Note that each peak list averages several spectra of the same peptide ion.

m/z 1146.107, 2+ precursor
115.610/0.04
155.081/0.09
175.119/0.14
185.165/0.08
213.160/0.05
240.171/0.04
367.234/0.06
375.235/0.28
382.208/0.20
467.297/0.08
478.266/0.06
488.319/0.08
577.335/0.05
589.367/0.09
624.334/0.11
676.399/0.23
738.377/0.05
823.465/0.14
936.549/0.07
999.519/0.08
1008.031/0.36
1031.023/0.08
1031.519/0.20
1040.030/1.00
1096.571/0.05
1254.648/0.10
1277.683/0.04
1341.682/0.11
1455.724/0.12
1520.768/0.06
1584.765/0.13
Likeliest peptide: VLPGLNIENSGNM[+15.9949]LFSTISLR, 99%
Modified residues: oxidation on M13; Molecular formula: C100H167N27O32S; Cleavages seen: 14 of 20; Order taken from the database: P3-G4, L5-I7, G11-M13, S19-L20
What each peak is: 155.081 (int(PG)) | 175.119 (y1+) | 185.165 (a2+) | 213.160 (b2+) | 367.234 (b4+) | 375.235 (y3+) | 382.208 (int(PGLN)) | 488.319 (y4+) | 577.335 (b6-NH3+) | 589.367 (y5+) | 624.334 (int(PGLNIE)) | 676.399 (y6+) | 823.465 (y7+) | 936.549 (y8+) | 1008.031 (y19-CH4SO++) | 1031.023 (y19-H2O++) | 1031.519 (y19-NH3++) | 1040.030 (y19++) | 1096.571 (y20++) | 1254.648 (y11+) | 1277.683 (y12-CH4SO+) | 1341.682 (y12+) | 1455.724 (y13+) | 1520.768 (y14-CH4SO+) | 1584.765 (y14+)

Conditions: The sample under study is from Escherichia coli. MS2 fragmentation method: HCD.